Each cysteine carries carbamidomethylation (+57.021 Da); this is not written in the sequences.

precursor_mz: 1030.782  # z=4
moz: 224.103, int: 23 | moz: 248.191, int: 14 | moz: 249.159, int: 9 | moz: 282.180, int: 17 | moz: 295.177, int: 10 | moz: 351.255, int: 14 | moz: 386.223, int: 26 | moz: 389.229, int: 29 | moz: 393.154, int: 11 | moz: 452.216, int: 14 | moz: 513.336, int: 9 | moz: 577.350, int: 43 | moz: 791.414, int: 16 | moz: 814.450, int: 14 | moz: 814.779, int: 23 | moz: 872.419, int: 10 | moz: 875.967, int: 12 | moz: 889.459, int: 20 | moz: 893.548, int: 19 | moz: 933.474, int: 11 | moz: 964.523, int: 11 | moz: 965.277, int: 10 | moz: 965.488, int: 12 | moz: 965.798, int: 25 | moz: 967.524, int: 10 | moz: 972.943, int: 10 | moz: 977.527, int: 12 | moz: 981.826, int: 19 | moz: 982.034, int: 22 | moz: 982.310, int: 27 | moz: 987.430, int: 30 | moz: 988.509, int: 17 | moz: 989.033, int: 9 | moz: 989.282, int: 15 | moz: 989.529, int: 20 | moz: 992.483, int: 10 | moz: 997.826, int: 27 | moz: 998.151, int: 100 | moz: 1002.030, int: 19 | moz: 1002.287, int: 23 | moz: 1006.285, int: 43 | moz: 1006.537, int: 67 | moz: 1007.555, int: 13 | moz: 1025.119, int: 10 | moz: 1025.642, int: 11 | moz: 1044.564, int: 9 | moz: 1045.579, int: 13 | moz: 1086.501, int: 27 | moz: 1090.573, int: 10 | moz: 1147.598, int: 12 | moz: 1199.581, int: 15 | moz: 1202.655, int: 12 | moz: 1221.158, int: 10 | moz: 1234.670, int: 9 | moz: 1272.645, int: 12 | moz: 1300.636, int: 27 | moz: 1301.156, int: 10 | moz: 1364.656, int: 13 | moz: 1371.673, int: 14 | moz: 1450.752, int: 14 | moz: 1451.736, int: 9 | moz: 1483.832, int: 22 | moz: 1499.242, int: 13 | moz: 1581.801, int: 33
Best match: S(+79.97)PGVEK(+4.03)PIVK(+4.03)PTAGAGPQETNMK(+4.03)EPLATLVDQS(+79.97)PESLK(+4.03)
Estimated probability: 90%
Formula: C172H273[2H]16N45O64P2S; Explained intensity: 48%; Bonds covered: 12 of 37; Source protein: Putative Polycomb group protein ASXL2 (ASXL2, Q76L83); Location: 530-567; Organism: Homo sapiens; Neutral mass: 4119.099 Da
Peaks accounted for:
1006.537	prec-H3PO4(4+) iso1
577.350	y(5)
1006.285	prec-H3PO4(4+)
1581.801	y(14)
987.430	y(8)
1300.636	y(11)
1086.501	y(9)
224.103	b(3)-H3PO4
1483.832	y(14)-H3PO4
989.529	y(37)(4+) iso2
889.459	y(8)-H3PO4
893.548	b(9)-H3PO4
282.180	int PLA
988.509	y(9)-H3PO4
791.414	y(14)(2+)
1199.581	y(10)
989.282	y(37)(4+) iso1
1371.673	y(12)
452.216	b(5)-H3PO4
351.255	y(3)
1364.656	y(25)(2+)
1499.242	y(28)(2+)
1025.642	b(10)-H3PO4
1221.158	b(24)-H3PO4(2+)
1090.573	b(22)-H3PO4(2+)
872.419	y(7)
989.033	y(37)(4+)
513.336	b(10)-H3PO4(2+)

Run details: The sample is from Homo sapiens. Sample conditions: strain: Jurkat (CD22BBz CAR clone) co-incubated with NALM6; material: cells; time: 15 min co-incubation; extract: phosphopeptides (TiO2 and Fe-NTA enrichment); fraction: high pH fraction 5. Protease: trypsin. Acquired on Q Exactive HF-X with HCD.